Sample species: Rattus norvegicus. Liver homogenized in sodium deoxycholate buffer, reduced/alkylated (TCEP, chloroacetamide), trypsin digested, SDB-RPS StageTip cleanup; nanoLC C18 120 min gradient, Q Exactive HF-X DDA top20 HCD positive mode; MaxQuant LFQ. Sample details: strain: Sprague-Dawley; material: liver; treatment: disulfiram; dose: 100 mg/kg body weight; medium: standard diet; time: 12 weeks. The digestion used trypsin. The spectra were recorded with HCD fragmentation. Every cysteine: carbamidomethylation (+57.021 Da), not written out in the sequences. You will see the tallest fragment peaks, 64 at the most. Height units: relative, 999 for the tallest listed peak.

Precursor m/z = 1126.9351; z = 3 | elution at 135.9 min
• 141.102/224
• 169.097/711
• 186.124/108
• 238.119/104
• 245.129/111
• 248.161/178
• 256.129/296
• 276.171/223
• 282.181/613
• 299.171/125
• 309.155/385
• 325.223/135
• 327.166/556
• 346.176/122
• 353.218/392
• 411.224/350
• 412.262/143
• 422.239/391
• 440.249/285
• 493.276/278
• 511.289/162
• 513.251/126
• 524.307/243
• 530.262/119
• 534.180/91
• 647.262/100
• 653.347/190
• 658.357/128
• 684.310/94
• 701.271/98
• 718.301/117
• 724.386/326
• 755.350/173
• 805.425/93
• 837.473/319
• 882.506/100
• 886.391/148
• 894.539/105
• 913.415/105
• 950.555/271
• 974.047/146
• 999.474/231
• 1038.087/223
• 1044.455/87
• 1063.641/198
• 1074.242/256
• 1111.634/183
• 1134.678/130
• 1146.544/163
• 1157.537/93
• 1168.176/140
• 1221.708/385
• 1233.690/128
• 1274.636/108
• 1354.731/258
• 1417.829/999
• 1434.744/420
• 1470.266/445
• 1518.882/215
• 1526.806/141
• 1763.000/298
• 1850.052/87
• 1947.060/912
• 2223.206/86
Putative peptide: SAPALACGNAMIFKPSPFTPVSALLLAEIYTK (confident, 99%)
Formula: C156H248N36O43S2
Monoisotopic mass: 3377.7767 Da
Intensity explained: 85%
Backbone bonds with an ion: 25 of 31
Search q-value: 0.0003
Protein: 4-trimethylaminobutyraldehyde dehydrogenase (Aldh9a1, Q9JLJ3)
Position in protein: 167-198
Measured neutral mass: 3377.783 Da
Order not fixed by the main ion series: S1-A2, G8-A10, P17-F18, P20-V21, T31-K32
Peaks accounted for: 141.10 [internal-AP-CO], 169.10 [internal-AP], 238.12 [b3-H2O], 245.13 [internal-MI], 248.16 [y2], 256.13 [b3], 276.17 [internal-FK], 282.18 [internal-PAL], 299.17 [a4], 309.16 [b4-H2O], 327.17 [b4], 346.18 [internal-PFT], 353.22 [internal-APAL], 411.22 [y3], 422.24 [b5-H2O], 440.25 [b5], 493.28 [b6-H2O], 511.29 [b6], 513.25 [internal-PALAC], 524.31 [y4], 530.26 [internal-PSPFT], 653.35 [y5], 724.39 [y6], 837.47 [y7], 913.42 [b10], 950.56 [y8], 974.05 [y18++], 1038.09 [y19++], 1044.46 [b11], 1063.64 [y9], 1074.24 [y30+++], 1111.63 [y20++], 1134.68 [y10], 1157.54 [b12], 1168.18 [y21++], 1221.71 [y11], 1233.69 [y22++], 1354.73 [y25++], 1417.83 [y13], 1434.74 [y26++], 1470.27 [y27++], 1518.88 [y14], 1526.81 [y28++], 1763.00 [y16], 1850.05 [y17], 1947.06 [y18]